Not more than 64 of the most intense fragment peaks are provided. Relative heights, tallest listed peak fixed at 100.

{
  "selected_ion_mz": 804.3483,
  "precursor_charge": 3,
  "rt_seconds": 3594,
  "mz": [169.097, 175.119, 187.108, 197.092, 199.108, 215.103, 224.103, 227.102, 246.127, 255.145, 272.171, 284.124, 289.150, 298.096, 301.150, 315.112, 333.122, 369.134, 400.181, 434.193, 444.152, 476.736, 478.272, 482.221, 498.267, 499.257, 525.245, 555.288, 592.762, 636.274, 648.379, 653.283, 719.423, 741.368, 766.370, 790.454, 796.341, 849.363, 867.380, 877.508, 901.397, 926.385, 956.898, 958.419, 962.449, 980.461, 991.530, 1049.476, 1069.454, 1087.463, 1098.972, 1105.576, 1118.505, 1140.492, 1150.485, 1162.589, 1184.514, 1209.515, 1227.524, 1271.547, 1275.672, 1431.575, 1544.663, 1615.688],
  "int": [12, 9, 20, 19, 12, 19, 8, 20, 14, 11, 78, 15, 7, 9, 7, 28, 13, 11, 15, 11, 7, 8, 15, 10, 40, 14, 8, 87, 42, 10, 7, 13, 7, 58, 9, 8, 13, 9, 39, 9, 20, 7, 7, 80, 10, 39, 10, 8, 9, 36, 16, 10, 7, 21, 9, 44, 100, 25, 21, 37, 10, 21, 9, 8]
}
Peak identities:
y1	175.119
a2	187.108
b2-18	197.092
int(PE-28)	199.108
b2	215.103
int(PE)	227.102
y2-17	255.145
y2	272.171
int(PEG)	284.124
int(C[+57.0215]H)	298.096
int(C[+57.0215]HA)	369.134
b4	400.181
b8^2	434.193
int(PEGC[+57.0215])	444.152
b5-17	482.221
y4	498.267
y5	555.288
y10^2	592.762
y11^2	636.274
y6	741.368
b7	796.341
b8-18	849.363
b8	867.380
y7	901.397
y16^2	956.898
y8	958.419
b9-18	962.449
b9	980.461
y9-18	1069.454
y9	1087.463
y19^2	1098.972
b10	1140.492
y10	1184.514
b11-18	1209.515
b11	1227.524
y11	1271.547
y12	1431.575
y13	1544.663
y14	1615.688
Best hit: [+42.0106]-ATGQVC[+57.0215]HALC[+57.0215]SPEGC[+57.0215]WGPEPR
Assignment confidence: 99%
Modifications: acetylation on the N-terminus, carbamidomethylation on C6, carbamidomethylation on C10 and carbamidomethylation on C15 | Calculated mass: 2410.0253 Da | Intensity explained: 78% | Cleavages seen: 16 of 20 | Protein: Epidermal growth factor receptor (EGFR, P00533) | Position in protein: 501-521 | Neutral mass: 2410.023 Da | Residues whose order the peaks leave open: A1-T2, G3-Q4, C6-H7, P18-E19

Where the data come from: The sample analysed here came from Homo sapiens. Recorded for this sample: material: cells; genotype: wild type EGFR; extract: EGFR immunoprecipitate; method: AP-MS, Q Exactive. The protein sample was treated with trypsin for digestion. Fragmentation: HCD.